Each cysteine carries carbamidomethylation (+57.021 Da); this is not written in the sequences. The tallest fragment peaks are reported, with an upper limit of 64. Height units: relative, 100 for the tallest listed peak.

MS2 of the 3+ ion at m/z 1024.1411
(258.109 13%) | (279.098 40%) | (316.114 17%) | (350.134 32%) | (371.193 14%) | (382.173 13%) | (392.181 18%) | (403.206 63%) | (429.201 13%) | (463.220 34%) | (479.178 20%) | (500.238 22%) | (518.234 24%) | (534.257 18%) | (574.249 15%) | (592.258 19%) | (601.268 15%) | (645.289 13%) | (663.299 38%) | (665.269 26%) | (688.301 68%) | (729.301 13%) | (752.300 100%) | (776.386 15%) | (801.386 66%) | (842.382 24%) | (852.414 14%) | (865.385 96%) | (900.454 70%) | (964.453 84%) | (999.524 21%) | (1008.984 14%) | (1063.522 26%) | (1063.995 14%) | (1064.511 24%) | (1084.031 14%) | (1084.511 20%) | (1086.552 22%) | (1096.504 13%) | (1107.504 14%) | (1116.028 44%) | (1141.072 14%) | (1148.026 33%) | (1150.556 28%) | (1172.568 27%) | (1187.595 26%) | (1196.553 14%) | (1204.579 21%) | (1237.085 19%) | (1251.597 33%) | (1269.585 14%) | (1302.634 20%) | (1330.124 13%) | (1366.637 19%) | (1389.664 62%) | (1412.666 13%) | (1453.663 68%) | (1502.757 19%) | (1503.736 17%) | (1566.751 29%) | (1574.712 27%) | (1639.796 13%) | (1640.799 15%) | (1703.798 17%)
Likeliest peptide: ALYEAELSQ[Deamidated]MQTHISDTSVVLSM[Oxidation]DNNR picked at isotope +1 [less likely, 35%]; else ALYEAELSQMQ[Deamidated]THISDTSVVLSM[Oxidation]DNNR picked at isotope +1 [less likely, 30%]; else ALYEAELSQ[Deamidated]MQ[Deamidated]THISDTSVVLSM[Oxidation]DNNR [less likely, 20%]
Either deamidation, or the instrument picked a heavier isotope.
Neutral mass: 3069.401 Da (M+1 peak)
Ions assigned, taking the likeliest candidate:
  752.300 y6
  865.385 y7
  964.453 y8
  900.454 y8-CH4SO
  688.301 y6-CH4SO
  1453.663 y13
  801.386 y7-CH4SO
  403.206 y3
  1389.664 y13-CH4SO
  1251.597 y11
  1566.751 y14
  1150.556 y10
  665.269 y5
  1187.595 y11-CH4SO
  1063.522 y9
  518.234 y4
  1064.511 y9 isotope
  1086.552 y10-CH4SO
  999.524 y9-CH4SO
  1302.634 y12-CH4SO
  1502.757 y14-CH4SO
  1703.798 b15
  1503.736 y14-CH4SO isotope
  1640.799 y15-CH4SO isotope
  601.268 y5-CH4SO
  1639.796 y15-CH4SO

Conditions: HA-agarose pulldown from NP-40 lysates, SDS-PAGE in-gel reduction, alkylation, trypsin digestion; LC-MS/MS on a 2 h gradient, Waters CSH C18 column, U3000 nanoRSLC coupled to Q Exactive HF. The sample: organism: Mus musculus; material: G1E-ΔEnh cells, anti-HA pulldown.